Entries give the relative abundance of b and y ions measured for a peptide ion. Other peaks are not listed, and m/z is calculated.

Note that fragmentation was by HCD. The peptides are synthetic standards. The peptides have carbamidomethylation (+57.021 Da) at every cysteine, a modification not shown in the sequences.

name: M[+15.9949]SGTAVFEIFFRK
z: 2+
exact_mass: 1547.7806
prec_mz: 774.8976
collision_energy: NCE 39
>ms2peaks
[147.1128,88] <y1>;
[235.0747,526] <b2>;
[292.0962,116] <b3>;
[303.2139,99] <y2>;
[393.1439,101] <b4>;
[450.2823,115] <y3>;
[464.1810,68] <b5>;
[493.7766,29] <y7(2+)>;
[563.2494,27] <b6>;
[597.3508,288] <y4>;
[701.3799,11] <y12(2+)>;
[710.4348,357] <y5>;
[839.4774,325] <y6>;
[986.5458,1000] <y7>;
[1085.6143,472] <y8>;
[1156.6514,370] <y9>;
[1257.6990,136] <y10>;
[1314.7205,206] <y11>;
[1401.7526,103] <y12>
END

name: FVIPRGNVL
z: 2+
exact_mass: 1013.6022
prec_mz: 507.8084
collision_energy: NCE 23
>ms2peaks
[132.1019,91] <y1>;
[231.1703,20] <y2>;
[247.1441,733] <b2>;
[328.1979,20] <y6(2+)>;
[360.2282,138] <b3>;
[384.7400,174] <y7(2+)>;
[392.7269,27] <b7(2+)>;
[442.2610,71] <b8(2+)>;
[457.2809,4] <b4>;
[558.3358,11] <y5>;
[613.3820,8] <b5>;
[655.3886,1000] <y6>;
[768.4727,745] <y7>;
[784.4464,65] <b7>;
[867.5411,58] <y8>;
[883.5148,124] <b8>
END

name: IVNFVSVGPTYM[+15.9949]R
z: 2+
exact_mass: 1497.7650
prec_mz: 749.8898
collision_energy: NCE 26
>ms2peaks
[175.1190,78] <y1>;
[213.1598,142] <b2>;
[322.1544,27] <y2>;
[327.2027,324] <b3>;
[474.2711,330] <b4>;
[513.2579,26] <y9(2+)>;
[573.3395,157] <b5>;
[643.8135,43] <y11(2+)>;
[660.3715,88] <b6>;
[683.3181,315] <y5>;
[740.3396,899] <y6>;
[759.4399,26] <b7>;
[816.4614,28] <b8>;
[839.4080,266] <y7>;
[926.4400,1000] <y8>;
[1025.5084,385] <y9>;
[1172.5769,158] <y10>;
[1286.6198,209] <y11>
END

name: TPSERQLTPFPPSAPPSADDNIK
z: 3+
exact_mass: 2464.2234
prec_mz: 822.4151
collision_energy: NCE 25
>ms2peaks
[147.1128,36] <y1>;
[199.1077,22] <b2>;
[457.2405,54] <b8(2+)>;
[478.7378,140] <y9(2+)>;
[505.7669,31] <b9(2+)>;
[579.3011,98] <b10(2+)>;
[627.8275,83] <b11(2+)>;
[654.8251,1000] <y13(2+)>;
[676.3539,31] <b12(2+)>;
[755.3884,104] <b14(2+)>;
[776.8857,77] <y15(2+)>;
[803.9149,37] <b15(2+)>;
[913.4738,122] <b8>;
[956.4683,234] <y9>;
[1157.5950,459] <b10>;
[1211.5902,164] <y12>;
[1308.6431,85] <y13>;
[1509.7697,27] <b14>
END